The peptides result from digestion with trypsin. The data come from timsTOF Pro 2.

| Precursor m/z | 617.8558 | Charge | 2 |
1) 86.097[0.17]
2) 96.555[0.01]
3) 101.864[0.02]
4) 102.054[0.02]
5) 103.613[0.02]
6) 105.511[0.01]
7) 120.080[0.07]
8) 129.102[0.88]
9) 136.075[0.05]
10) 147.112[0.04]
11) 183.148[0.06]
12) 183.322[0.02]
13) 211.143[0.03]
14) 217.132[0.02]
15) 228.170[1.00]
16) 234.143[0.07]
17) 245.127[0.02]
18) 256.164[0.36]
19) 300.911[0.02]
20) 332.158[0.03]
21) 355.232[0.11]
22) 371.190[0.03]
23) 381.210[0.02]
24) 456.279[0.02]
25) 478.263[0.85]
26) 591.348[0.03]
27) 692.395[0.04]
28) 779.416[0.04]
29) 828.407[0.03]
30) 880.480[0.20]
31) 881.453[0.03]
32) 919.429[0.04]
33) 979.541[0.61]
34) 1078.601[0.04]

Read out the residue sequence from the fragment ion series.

The precursor has m/z 617.8558 and charge 2+, which gives a neutral mass of 1233.697 Da.

y ladder (C-terminus first), start = water + proton (19.018):
y1 147.112: +128.094 = K
y2 234.143: +87.031 = S
y3 381.210: +147.067 = F
y4 478.263: +97.053 = P
y5 591.348: +113.085 = L/I
y6 692.395: +101.047 = T
y7 779.416: +87.021 = S
y8 880.480: +101.064 = T
y9 979.541: +99.061 = V
y10 1078.601: +99.060 = V
From the final y ion to the full peptide (MH+): 156.10 = V with the terminal +57.02

b-ion series, N-terminus onward, starting at 1.007 (a proton):
b2 256.164: +255.157 = possibly R + V
b3 355.232: +99.068 = V
b4 456.279: +101.047 = T

This spectrum was matched to [Carbamidomethyl]-VVVTSTIPFSK, which has a computed mass of 1233.697 Da. The masses do not tell L from I, so that choice is not read from the ladders.

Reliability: 85%
Explained peaks:
mz,ion
147.112,y1
234.143,y2
381.210,y3
478.263,y4
591.348,y5
692.395,y6
779.416,y7
880.480,y8
979.541,y9
1078.601,y10
256.164,b2
355.232,b3
456.279,b4
129.102,a1
228.170,a2
183.148,IP-28 internal
211.143,IP internal
217.132,PF-28 internal
245.127,PF internal
332.158,PFS internal
86.097,immonium L/I
120.080,immonium F